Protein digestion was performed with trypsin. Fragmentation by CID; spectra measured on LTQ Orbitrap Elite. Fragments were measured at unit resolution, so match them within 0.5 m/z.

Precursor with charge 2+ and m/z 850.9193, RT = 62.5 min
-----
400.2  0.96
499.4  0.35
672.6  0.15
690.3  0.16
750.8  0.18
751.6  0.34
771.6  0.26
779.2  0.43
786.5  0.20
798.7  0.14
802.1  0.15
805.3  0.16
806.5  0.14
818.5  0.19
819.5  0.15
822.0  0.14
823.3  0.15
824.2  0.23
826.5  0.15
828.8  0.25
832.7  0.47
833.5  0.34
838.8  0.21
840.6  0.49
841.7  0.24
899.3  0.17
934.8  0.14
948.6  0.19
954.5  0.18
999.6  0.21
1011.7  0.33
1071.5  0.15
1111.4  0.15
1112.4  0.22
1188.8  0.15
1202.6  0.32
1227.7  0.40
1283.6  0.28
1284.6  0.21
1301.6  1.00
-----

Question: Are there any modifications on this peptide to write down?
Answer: None to report.

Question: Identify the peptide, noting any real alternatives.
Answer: GMDAVDTGNPLMVPVGK, probability 99%

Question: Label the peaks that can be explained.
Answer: 400.2 -> y4, 499.4 -> y5, 690.3 -> b7, 840.6 -> y8, 841.7 -> y8 iso1, 954.5 -> y9, 1011.7 -> y10, 1071.5 -> b11, 1112.4 -> y11, 1202.6 -> b12, 1227.7 -> y12, 1283.6 -> b13-18, 1301.6 -> b13

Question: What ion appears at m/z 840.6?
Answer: Ion: y8. m/z: 840.6. Corresponds to the last 8 residues (PLMVPVGK), charge 1+.

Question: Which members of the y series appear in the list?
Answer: y4, y5, y8, y9, y10, y11 and y12.